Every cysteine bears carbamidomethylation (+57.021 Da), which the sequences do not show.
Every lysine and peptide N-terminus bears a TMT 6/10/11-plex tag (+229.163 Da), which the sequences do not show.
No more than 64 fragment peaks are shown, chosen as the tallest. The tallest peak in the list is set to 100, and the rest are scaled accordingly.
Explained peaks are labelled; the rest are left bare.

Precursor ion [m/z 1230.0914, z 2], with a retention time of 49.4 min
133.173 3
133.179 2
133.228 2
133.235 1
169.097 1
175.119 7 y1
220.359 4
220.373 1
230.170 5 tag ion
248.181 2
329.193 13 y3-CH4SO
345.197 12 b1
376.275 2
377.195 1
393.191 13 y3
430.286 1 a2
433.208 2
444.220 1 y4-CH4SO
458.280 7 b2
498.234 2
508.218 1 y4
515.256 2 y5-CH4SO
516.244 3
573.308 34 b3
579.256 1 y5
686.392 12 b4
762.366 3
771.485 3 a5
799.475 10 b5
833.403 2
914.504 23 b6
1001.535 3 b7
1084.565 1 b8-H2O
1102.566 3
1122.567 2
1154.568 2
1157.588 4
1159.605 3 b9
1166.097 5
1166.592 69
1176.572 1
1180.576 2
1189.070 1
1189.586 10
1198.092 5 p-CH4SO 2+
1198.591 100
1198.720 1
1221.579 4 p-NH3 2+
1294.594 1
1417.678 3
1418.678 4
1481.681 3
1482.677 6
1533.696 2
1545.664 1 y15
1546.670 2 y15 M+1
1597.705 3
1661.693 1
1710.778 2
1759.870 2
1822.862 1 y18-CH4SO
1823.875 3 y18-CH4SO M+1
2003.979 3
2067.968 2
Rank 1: DLDLIDSTGAM(+15.99)MTASLADAM(+15.99)R
P(correct): 50%
Other contenders: DLDLIDSTGAMM(+15.99)TASLADAM(+15.99)R, 45%
Species: Oceanidesulfovibrio marinus; Neutral mass: 2458.168 Da

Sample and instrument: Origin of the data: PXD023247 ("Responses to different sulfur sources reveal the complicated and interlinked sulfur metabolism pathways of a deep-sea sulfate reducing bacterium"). The material is from Oceanidesulfovibrio marinus. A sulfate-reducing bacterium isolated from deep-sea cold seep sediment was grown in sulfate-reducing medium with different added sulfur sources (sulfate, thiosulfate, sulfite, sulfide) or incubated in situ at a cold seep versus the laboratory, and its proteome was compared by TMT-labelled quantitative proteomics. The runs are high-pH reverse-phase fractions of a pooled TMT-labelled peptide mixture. Conditions of this sample: run type: fraction series; strain: CS1; material: cells. Digestion of the proteins employed trypsin. Spectra from Q Exactive Plus, fragmentation method HCD.